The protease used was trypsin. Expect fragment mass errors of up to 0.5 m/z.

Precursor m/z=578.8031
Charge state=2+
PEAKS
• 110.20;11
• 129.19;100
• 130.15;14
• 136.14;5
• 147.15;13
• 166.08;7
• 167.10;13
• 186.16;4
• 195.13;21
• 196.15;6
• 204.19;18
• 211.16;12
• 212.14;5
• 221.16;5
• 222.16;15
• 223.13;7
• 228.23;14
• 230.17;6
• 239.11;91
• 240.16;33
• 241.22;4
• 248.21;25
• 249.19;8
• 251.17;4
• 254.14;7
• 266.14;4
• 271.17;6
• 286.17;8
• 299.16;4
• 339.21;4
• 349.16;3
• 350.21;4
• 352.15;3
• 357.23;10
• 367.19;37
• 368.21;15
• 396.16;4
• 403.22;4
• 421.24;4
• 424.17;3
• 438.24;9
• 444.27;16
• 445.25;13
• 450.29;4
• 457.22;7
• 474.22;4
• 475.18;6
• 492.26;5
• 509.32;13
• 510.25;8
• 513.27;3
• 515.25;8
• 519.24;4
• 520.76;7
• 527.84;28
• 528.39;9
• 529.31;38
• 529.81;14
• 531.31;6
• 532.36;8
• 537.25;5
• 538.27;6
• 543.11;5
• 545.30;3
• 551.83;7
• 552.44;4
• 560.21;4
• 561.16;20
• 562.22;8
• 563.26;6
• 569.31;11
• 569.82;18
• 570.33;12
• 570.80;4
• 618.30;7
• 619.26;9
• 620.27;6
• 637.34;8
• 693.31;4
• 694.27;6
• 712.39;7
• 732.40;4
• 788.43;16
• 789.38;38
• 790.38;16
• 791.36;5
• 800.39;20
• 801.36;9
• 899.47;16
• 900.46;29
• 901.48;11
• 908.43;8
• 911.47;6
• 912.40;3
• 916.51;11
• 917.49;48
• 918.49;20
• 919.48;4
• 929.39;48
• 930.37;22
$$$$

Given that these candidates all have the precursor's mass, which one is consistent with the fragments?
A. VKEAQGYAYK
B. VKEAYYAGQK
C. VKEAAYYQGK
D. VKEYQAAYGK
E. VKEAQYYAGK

Candidate D, VKEYQAAYGK.

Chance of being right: 99%
Fragment annotation:
129.19: y1-H2O+
929.39: y8+
529.31: y9++
367.19: y3+
930.37: y8+ 13C
800.39: y7+
204.19: y2+
569.82: parent-H2O++
228.23: b2+
147.15: y1+
509.32: y5+
211.16: b2-NH3+
357.23: b3+
438.24: y4+
801.36: y7+ 13C
637.34: y6+
911.47: y8-H2O+
136.14: immonium Y
186.16: y2-H2O+
350.21: y3-NH3+
421.24: y4-NH3+
339.21: b3-H2O+
349.16: y3-H2O+